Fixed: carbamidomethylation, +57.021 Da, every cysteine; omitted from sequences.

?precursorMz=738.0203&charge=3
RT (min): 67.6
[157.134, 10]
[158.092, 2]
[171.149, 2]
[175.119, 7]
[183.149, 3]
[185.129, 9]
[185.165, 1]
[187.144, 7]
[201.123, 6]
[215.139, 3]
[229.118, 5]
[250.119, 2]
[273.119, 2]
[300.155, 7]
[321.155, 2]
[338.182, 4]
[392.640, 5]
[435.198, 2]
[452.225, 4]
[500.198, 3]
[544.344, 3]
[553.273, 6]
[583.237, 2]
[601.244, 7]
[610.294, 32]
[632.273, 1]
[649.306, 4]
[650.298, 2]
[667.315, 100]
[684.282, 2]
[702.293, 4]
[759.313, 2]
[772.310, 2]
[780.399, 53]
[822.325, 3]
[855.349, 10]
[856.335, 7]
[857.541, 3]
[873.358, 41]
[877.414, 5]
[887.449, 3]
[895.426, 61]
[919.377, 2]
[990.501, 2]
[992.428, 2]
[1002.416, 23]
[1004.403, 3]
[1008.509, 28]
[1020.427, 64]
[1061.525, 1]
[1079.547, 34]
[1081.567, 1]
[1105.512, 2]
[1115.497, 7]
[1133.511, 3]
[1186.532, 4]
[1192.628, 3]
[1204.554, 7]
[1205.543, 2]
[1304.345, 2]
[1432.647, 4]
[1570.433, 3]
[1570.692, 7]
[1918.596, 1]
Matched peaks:
mz,ion
175.12,y1
338.18,y2
452.23,y3
553.27,y4
610.29,y5
667.32,y6
780.40,y7
895.43,y8
1008.51,y9
1079.55,y10
1192.63,y11
601.24,b6
702.29,b7
759.31,b8
873.36,b9
1020.43,b10
1133.51,b11
1204.55,b12
1432.65,b14
158.09,y1-17
321.16,y2-17
435.20,y3-17
649.31,y6-18
877.41,y8-18
990.50,y9-18
583.24,b6-18
684.28,b7-18
855.35,b9-18
856.34,b9-17
1002.42,b10-18
1115.50,b11-18
1186.53,b12-18
992.43,a10
1105.51,a11
157.13,internal-LA-28
185.13,internal-LA
201.12,internal-LD-28
229.12,internal-LD
273.12,internal-TGN
300.16,internal-ALD
500.20,internal-PN(deam)GTE
Peptide: TPN(deam)GTETGNFLALDLGGTNYR (confidence 0.90)
Monoisotopic mass: 2211.0444 Da
Precursor error: -2.4 ppm
Share of listed intensity explained: 90%
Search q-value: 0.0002
Protein: Hexokinase (Q26609)
Organism: Schistosoma mansoni
Precursor neutral mass: 2211.039 Da
Residues the ladder does not order: T1-E6

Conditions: Biological source: Schistosoma mansoni. Recorded for this sample: material: esophageal fragment; time: adult, 45 days after mouse infection. Digested with trypsin.